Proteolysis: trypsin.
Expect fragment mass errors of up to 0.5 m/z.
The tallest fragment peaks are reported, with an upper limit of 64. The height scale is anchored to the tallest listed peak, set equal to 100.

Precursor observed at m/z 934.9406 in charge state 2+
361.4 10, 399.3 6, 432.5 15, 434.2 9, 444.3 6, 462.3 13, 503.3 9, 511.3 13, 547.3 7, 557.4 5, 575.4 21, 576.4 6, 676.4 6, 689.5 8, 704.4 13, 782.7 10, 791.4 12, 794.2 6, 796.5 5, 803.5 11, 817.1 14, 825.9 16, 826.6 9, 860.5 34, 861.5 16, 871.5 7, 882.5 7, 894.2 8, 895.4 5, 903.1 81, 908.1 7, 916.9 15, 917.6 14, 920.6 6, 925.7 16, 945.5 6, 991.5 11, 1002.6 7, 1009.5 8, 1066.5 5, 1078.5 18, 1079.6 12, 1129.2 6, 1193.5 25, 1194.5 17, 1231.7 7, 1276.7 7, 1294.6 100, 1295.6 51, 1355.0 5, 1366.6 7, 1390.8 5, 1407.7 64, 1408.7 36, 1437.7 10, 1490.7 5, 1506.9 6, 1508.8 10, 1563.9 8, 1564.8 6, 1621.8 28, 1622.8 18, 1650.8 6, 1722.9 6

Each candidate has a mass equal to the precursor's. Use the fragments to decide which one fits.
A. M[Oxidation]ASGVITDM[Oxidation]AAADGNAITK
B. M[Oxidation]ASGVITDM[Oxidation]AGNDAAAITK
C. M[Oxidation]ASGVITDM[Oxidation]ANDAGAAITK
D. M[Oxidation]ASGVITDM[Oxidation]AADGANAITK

Option: B; peptide: M[Oxidation]ASGVITDM[Oxidation]AGNDAAAITK. b and y ions matched to peaks: 23 for A, 27 for B, 25 for C and 23 for D.

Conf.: 99%
Assignments: 361.4 (y3), 432.5 (y4), 434.2 (a5), 444.3 (b5-H2O), 462.3 (b5), 503.3 (y5), 547.3 (a6), 575.4 (b6), 576.4 (b6 M+1), 676.4 (b7), 689.5 (y7), 704.4 (y14++), 782.7 (y16++), 791.4 (b8), 803.5 (y8), 817.1 (y17-H2O++), 825.9 (y17++), 860.5 (y9), 861.5 (y9 M+1), 920.6 (b9-H2O), 991.5 (b10-H2O), 1009.5 (b10), 1066.5 (b11), 1078.5 (y11), 1079.6 (y11 M+1), 1193.5 (y12), 1194.5 (y12 M+1), 1276.7 (y13-H2O), 1294.6 (y13), 1366.6 (b14), 1390.8 (y14-NH3), 1407.7 (y14), 1408.7 (y14 M+1), 1437.7 (b15), 1490.7 (b16-H2O), 1506.9 (y15), 1508.8 (b16), 1563.9 (y16), 1564.8 (y16 M+1), 1621.8 (b17), 1622.8 (b17 M+1), 1650.8 (y17), 1722.9 (b18)